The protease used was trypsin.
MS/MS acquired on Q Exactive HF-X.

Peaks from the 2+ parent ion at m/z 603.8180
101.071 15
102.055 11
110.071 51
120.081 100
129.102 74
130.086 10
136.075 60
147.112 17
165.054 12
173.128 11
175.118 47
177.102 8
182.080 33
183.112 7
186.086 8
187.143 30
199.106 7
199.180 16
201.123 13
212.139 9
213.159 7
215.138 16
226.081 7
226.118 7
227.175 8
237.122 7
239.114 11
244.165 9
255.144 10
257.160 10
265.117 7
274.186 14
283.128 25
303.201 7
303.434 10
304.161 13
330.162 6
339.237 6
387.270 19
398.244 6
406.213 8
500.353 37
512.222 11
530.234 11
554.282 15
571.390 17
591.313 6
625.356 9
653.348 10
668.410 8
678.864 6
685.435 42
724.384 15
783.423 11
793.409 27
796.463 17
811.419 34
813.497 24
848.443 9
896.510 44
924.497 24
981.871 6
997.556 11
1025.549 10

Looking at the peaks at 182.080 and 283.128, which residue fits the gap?
It works out to 101.048, which fits threonine (T) (residue mass 101.048).

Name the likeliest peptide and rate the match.
RPWNVASLTY
Probability: 99%

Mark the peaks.
y1 182.080, y2 283.128, b4 554.282, b5 653.348, b6 724.384, b7 811.419, b7(2+) 406.213, b8 924.497, b9 1025.549, y2-H2O 265.117, b7-H2O 793.409, a5 625.356, a7 783.423, a8 896.510, a9 997.556, imm(Y) 136.075

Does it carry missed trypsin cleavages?
Zero missed sites.